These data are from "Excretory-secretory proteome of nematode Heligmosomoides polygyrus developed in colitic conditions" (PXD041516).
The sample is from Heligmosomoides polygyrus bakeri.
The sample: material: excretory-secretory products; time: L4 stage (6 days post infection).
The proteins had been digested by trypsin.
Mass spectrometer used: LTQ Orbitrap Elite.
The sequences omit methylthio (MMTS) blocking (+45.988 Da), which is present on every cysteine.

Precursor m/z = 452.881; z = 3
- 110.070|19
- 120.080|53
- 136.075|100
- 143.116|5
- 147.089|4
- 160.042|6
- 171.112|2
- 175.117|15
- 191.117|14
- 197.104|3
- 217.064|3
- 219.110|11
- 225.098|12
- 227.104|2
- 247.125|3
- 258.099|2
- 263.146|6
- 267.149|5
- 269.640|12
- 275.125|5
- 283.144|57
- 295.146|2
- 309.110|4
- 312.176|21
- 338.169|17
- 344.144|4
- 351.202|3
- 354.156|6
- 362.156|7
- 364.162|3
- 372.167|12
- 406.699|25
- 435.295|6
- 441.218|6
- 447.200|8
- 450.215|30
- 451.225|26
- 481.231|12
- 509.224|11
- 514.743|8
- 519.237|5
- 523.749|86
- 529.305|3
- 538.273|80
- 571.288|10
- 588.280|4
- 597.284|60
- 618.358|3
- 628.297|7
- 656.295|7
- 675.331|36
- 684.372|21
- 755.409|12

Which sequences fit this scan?
YFFSHHPEHR, probability 99%

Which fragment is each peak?
110.070 imm(H), 120.080 imm(F), 136.075 imm(Y), 175.117 y1, 197.104 int(SH-CO), 225.098 int(SH), 227.104 int(PE), 267.149 int(FF-CO), 269.640 y4²⁺, 275.125 int(HH), 283.144 a2, 295.146 int(FF), 312.176 y2, 338.169 y5²⁺, 344.144 int(SHH-H2O), 354.156 int(FSH-H2O), 362.156 int(SHH), 364.162 int(HPE), 372.167 int(FSH), 406.699 y6²⁺, 441.218 y3, 447.200 prec-NH3³⁺, 450.215 y7²⁺, 509.224 int(FSHH), 514.743 y8-H2O²⁺, 519.237 int(FFSH), 523.749 y8²⁺, 538.273 y4, 588.280 y9-H2O²⁺, 597.284 y9²⁺, 675.331 y5